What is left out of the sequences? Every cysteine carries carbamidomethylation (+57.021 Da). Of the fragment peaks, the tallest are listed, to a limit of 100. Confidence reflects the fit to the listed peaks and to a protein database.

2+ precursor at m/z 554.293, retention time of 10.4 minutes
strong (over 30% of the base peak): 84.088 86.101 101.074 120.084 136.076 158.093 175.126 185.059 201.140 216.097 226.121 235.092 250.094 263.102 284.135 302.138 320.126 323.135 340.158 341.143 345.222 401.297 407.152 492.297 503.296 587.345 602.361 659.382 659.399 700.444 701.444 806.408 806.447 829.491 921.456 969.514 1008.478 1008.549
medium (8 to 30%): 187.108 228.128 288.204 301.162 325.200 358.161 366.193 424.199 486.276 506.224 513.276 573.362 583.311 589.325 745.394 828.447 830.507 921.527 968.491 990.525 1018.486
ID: VSDFGVSQLR
Match confidence: secure
PTMs: none; Molecular formula: C48H78N14O16; Calculated mass: 1106.5720 Da; Backbone bonds with an ion: 6 of 9; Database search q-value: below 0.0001; Measured neutral mass: 1106.571 Da; Order not fixed by the main ion series: V1-S2, S7-Q8, L9-R10
Matched peaks:
- y2, 288.204
- y4, 503.296
- y5, 602.361
- y6, 659.382
- y7, 806.447
- y8, 921.456
- b2, 187.108
- b3, 302.138
- b5, 506.224
- y1-NH3, 158.093
- y4-NH3, 486.276
- y9-H2O, 990.525
- internal DFG, 320.126
- internal SDFG, 407.152
- immonium Q, 101.074

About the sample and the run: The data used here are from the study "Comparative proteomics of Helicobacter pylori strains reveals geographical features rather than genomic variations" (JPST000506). Proteins were cut into peptides with trypsin.